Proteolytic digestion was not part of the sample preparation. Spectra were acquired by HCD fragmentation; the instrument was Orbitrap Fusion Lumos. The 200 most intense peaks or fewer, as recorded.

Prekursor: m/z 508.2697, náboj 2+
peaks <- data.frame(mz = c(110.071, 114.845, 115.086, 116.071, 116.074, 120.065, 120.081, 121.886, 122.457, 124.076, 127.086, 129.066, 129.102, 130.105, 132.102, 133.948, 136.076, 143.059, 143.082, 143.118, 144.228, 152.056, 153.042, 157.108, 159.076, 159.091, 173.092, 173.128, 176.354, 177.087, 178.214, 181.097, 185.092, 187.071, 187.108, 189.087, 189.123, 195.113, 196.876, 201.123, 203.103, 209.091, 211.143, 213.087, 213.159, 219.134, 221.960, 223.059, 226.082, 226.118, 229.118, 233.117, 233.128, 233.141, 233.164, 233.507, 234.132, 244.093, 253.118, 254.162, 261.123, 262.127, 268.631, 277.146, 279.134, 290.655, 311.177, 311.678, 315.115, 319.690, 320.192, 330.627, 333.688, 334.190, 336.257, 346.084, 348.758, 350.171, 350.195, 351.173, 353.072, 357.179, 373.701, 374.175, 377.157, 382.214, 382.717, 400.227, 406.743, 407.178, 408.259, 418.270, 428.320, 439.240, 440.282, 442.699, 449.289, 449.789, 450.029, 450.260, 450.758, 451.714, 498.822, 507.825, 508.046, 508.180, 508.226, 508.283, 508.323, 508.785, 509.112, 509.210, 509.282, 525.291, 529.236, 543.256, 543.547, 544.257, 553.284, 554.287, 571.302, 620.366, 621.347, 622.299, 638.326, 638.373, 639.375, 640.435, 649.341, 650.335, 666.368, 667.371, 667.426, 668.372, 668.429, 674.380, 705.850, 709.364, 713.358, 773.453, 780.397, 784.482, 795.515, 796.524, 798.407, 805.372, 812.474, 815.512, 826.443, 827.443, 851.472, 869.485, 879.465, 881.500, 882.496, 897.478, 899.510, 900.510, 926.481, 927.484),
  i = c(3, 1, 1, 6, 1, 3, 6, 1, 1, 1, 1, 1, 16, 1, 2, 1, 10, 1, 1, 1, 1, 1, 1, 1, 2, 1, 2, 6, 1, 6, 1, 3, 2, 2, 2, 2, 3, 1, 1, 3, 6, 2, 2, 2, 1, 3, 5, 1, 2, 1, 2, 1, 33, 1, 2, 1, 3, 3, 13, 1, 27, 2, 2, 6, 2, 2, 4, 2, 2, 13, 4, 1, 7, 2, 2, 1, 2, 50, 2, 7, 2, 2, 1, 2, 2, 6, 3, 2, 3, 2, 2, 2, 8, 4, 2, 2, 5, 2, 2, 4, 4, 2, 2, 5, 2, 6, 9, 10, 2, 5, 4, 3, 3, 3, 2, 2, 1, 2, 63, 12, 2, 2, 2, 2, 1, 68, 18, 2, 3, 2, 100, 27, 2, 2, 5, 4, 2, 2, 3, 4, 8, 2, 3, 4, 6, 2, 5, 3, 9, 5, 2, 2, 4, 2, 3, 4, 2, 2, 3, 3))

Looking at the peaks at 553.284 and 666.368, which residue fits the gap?
The spacing comes out at 113.084. That corresponds to leucine or isoleucine (L/I), residue mass 113.084.

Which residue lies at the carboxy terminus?
Alanine (A).

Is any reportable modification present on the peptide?
Negative.

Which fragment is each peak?
253.118 y2, 350.171 y3, 254.162 b2, 439.240 b4, 553.284 b5, 277.146 b5++, 666.368 b6, 333.688 b6++, 382.214 b7++, 926.481 b8, 268.631 b5-NH3++, 649.341 b6-NH3, 373.701 b7-NH3++, 525.291 a5, 638.373 a6, 136.076 Y immonium, 334.190 b6++ isotope, 351.173 y3 isotope, 382.717 b7++ isotope, 554.287 b5 isotope, 639.375 a6 isotope, 667.371 b6 isotope, 668.372 b6 2nd isotope, 927.484 b8 isotope

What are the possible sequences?
RPANNIPYA
Assignment confidence: 99%

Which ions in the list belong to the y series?
y2 and y3.